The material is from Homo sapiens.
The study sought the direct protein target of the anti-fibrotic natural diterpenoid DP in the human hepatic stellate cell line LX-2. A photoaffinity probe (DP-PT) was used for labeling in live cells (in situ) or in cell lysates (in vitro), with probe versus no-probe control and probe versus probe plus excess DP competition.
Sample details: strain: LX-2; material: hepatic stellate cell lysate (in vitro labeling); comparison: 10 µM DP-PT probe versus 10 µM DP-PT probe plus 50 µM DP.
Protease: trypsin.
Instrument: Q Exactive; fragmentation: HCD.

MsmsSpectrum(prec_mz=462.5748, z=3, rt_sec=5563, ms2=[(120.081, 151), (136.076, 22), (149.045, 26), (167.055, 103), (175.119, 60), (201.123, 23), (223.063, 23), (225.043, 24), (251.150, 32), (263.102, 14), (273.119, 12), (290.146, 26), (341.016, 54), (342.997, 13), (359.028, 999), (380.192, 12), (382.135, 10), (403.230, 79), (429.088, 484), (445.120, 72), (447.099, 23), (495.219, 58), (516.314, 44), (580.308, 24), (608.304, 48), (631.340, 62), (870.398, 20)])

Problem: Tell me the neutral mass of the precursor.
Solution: 1384.703 Da, from (m/z − 1.00728) × 3.

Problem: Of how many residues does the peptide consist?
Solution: 11 residues in total.

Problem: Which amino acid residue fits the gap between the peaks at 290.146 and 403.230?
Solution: Subtraction gives 113.084, which matches the residue mass of leucine or isoleucine (L/I) (113.084).

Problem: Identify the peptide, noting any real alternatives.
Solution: IHEDIFDIIDR [confident]

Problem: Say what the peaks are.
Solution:
120.081 → Imm-F
175.119 → y(1)
251.150 → b(2)
273.119 → y(2)-NH3
290.146 → y(2)
380.192 → b(3)
382.135 → int. HED
403.230 → y(3)
495.219 → b(4)
516.314 → y(4)
580.308 → a(5)
608.304 → b(5)
631.340 → y(5)
870.398 → b(7)

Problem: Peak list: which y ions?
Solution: y1, y2, y3, y4 and y5.

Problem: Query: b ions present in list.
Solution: b2, b3, b4, b5 and b7.

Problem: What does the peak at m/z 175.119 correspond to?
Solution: The signal at m/z 175.119 is annotated y(1): the last residue (R), charge 1+.